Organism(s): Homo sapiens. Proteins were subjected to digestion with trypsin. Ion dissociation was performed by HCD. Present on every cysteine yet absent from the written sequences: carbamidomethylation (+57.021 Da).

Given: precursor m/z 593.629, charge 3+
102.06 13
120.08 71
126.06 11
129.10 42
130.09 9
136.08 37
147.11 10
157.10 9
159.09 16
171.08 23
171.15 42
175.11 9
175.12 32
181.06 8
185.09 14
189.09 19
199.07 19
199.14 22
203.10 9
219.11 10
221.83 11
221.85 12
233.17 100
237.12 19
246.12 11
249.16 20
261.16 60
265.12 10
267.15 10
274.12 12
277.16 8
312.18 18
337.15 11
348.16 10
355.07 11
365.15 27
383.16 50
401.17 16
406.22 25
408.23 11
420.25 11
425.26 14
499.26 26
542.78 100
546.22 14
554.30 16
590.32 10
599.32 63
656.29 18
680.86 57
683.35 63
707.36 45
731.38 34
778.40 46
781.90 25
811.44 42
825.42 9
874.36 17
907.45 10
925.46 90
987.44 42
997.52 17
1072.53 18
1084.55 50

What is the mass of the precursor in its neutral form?
1777.865 Da, from (m/z − 1.00728) × 3.

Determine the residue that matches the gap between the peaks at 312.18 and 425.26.
They sit 113.08 apart, and that matches leucine or isoleucine (L/I) (residue mass 113.08).

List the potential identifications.
ESTTYISWKEELHR
Confidence in the match: secure, 99%

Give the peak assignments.
a1+ (102.06), Imm-Y (136.08), Imm-W (159.09), internal TT-CO (175.11), y1+ (175.12), internal TT-H2O (185.09), a2+ (189.09), b2-H2O+ (199.07), internal TT (203.10), internal TY-CO (237.12), internal SW-CO (246.12), internal YI-CO (249.16), internal TY (265.12), internal SW (274.12), internal YI (277.16), y2+ (312.18), b4-H2O+ (401.17), y6++ (406.22), y3+ (425.26), y7++ (499.26), y8++ (542.78), y4+ (554.30), y9-H2O++ (590.32), y9++ (599.32), y10++ (680.86), y5+ (683.35), y11++ (731.38), y12++ (781.90), y6+ (811.44), y13++ (825.42), y7+ (997.52), y8+ (1084.55)

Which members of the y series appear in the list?
y1, y2, y3, y4, y5, y6, y7, y8, y9, y10, y11, y12 and y13.